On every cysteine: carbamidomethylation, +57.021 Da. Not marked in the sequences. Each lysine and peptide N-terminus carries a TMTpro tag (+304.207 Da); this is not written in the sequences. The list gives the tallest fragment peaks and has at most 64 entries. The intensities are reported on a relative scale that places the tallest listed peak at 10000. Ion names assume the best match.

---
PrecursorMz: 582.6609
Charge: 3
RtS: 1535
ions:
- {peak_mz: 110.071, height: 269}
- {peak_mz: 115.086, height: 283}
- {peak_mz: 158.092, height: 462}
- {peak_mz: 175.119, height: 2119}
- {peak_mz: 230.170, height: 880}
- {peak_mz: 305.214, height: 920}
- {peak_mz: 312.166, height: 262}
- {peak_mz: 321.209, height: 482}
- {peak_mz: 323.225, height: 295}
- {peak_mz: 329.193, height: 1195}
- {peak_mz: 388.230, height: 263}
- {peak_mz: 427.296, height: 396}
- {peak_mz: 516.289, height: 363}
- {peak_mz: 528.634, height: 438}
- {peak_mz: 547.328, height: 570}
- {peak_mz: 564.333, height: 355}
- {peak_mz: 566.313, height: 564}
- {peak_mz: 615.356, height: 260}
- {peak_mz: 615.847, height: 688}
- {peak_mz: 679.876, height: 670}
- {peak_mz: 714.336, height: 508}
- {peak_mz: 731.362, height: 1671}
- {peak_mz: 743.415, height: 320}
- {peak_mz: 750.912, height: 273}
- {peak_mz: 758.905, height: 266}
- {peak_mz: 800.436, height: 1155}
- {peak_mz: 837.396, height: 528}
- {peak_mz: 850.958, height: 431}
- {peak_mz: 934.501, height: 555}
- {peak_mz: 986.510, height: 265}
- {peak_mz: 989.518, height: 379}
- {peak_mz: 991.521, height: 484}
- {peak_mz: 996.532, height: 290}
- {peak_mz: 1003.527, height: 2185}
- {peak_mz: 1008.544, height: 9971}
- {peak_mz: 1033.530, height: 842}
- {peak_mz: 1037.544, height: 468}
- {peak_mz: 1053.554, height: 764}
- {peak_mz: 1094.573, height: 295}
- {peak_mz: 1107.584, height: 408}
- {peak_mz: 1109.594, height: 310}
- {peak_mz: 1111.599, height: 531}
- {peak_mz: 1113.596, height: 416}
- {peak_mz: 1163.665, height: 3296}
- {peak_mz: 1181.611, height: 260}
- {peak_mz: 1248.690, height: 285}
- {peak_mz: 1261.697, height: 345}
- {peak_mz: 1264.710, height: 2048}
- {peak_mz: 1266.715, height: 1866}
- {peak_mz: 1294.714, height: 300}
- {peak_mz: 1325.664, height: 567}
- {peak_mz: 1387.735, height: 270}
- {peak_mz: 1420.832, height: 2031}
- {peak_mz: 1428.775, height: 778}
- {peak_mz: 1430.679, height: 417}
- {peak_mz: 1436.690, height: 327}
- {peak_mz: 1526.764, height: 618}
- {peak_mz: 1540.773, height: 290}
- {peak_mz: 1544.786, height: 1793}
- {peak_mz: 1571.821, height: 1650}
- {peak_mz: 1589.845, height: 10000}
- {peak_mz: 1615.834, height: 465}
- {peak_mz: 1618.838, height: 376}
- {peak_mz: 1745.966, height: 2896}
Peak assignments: nothing assigned
Rank 1: none found
Neutral mass: 1744.961 Da

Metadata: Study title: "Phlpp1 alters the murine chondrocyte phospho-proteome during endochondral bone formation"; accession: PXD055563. This sample is of Mus musculus origin. Conditions of this sample: material: chondrocytes; extract: total protein (unenriched); fraction: 06. The peptides result from digestion with trypsin. MS used: Orbitrap Fusion Lumos.